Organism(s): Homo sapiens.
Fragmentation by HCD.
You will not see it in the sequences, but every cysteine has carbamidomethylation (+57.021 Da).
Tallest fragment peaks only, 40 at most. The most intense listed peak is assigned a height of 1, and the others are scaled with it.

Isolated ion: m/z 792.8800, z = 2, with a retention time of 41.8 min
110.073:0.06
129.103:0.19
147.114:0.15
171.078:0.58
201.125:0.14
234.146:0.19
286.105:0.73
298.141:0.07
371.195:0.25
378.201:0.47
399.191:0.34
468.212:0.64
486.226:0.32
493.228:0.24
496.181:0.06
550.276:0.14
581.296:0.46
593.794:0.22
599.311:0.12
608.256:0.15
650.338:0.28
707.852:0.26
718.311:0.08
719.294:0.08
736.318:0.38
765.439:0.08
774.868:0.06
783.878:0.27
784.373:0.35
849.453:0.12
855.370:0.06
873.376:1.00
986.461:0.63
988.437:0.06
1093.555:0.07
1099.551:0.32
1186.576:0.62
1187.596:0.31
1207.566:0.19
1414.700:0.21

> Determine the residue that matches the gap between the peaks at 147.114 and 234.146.
The gap amounts to 87.032; the matching residue is serine (S) at residue mass 87.032.

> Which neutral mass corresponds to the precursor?
With 1.00728 as the proton mass, (m/z − 1.00728) × 2 = 1583.745 Da.

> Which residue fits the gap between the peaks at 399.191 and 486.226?
The gap comes to 87.035. The residue that fits is serine (S), residue mass 87.032.

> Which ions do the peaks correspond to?
y1	147.11
y2	234.15
y4	378.20
y5	493.23
y6	608.26
y7	736.32
y8	873.38
y9	986.46
y10	1099.55
y10 2+	550.28
y11	1186.58
y11 2+	593.79
y12 2+	650.34
y13	1414.70
y13 2+	707.85
b1	171.08
b2	286.11
b3	399.19
b4	486.23
b5	599.31
b7	849.45
b10	1207.57
y1-H2O	129.10
y7-H2O	718.31
y7-NH3	719.29
y8-H2O	855.37
b4-H2O	468.21
b5-H2O	581.30
a3	371.20
precursor-H2O 2+	783.88
precursor-NH3 2+	784.37
int LS	201.13
int HQDD	496.18
H immonium	110.07

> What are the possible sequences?
[Acetyl]-QDLSILHQDDGSSK - 0.99